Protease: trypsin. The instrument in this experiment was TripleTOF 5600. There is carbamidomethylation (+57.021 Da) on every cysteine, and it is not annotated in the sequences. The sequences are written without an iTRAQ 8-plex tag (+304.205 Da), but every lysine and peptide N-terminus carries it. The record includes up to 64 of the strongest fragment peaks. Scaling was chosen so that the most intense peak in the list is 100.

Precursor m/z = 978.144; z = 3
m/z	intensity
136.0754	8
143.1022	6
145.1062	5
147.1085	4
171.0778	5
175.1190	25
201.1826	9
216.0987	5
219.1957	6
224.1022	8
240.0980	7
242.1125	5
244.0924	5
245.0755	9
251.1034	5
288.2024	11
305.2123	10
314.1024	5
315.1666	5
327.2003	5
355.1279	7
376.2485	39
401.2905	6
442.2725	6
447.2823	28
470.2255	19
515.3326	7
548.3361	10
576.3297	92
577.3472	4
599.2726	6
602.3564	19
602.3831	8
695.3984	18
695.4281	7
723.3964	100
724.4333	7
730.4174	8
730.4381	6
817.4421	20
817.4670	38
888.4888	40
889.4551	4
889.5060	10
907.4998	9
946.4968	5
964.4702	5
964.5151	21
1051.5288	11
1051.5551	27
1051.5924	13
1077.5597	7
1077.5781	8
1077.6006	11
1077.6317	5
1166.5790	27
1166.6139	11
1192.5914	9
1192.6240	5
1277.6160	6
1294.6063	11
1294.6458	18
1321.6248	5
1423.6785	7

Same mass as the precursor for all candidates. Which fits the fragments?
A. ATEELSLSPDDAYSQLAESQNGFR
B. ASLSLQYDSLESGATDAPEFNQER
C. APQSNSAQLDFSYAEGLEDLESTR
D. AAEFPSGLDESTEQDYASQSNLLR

AAEFPSGLDESTEQDYASQSNLLR, option D. Matched b and y fragment ions: 2 for A, 2 for B, 3 for C and 20 for D.

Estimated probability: 99%
Ions assigned:
imm Y: 136.08
y1: 175.12
internal SQ: 216.10
internal PSG-H2O: 224.10
internal PSG: 242.11
internal QD: 244.09
internal DE: 245.08
y2: 288.20
tag ion: 305.21
internal SNL: 315.17
b1: 376.25
y3: 401.29
b2: 447.28
internal PSGLD: 470.23
y4: 515.33
a3: 548.34
b3: 576.33
y5: 602.36
a4: 695.40
b4: 723.40
y6: 730.42
y7: 817.44
y8: 888.49
b6-H2O: 889.46
b6: 907.50
b7-H2O: 946.50
b7: 964.52
y9: 1051.56
b8: 1077.58
y10: 1166.58
b9: 1192.62
y11-NH3: 1277.62
y11: 1294.65
y12: 1423.68